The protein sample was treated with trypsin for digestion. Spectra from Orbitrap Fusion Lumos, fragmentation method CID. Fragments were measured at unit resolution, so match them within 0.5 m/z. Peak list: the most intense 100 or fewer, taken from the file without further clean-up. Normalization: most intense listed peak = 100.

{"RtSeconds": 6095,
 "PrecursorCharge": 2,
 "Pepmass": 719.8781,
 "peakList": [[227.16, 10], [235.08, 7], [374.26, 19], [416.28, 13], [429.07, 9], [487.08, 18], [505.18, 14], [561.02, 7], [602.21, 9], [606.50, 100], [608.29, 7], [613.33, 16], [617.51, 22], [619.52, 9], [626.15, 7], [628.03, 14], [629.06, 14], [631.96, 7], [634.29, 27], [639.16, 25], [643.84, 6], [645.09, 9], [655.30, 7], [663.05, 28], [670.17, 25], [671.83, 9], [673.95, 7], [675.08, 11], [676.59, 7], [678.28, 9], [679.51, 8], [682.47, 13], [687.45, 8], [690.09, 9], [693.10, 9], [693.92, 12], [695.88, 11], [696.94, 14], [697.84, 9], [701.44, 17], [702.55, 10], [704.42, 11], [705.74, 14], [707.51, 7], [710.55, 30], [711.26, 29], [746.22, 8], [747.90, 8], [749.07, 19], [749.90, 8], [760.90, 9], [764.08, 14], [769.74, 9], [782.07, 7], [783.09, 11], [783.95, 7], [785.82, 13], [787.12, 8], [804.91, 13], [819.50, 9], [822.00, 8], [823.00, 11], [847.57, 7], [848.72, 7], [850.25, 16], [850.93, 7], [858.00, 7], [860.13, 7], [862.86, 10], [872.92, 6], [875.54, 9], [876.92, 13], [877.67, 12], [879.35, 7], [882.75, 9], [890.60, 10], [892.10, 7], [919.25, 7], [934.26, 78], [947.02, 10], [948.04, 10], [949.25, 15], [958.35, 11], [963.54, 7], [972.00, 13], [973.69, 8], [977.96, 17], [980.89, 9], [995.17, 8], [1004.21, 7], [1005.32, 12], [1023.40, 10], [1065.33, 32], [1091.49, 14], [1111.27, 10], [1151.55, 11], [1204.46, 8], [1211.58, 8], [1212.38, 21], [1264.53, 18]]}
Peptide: LLFMGQDFAQLR
Assignment confidence: 99%
Mods: none
Elemental formula: C66H103N17O17S
Monoisotopic mass: 1437.7439 Da
Precursor mass error: -1.5 ppm
Explained intensity: 33%
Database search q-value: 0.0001
Order not shown by the fragments: G5-Q6, F8-A9
Explained peaks: 416.28 [y3]; 634.29 [y5]; 749.07 [y6]; 934.26 [y8]; 1065.33 [y9]; 1212.38 [y10]; 606.50 [y10++]; 227.16 [b2]; 374.26 [b3]; 505.18 [b4]; 690.09 [b6]; 1023.40 [b9]; 1151.55 [b10]; 1264.53 [b11]; 860.13 [y7-NH3]; 787.12 [b7-H2O]; 1005.32 [b9-H2O]; 487.08 [y4 or b4-H2O]; 749.90 [y6 iso1]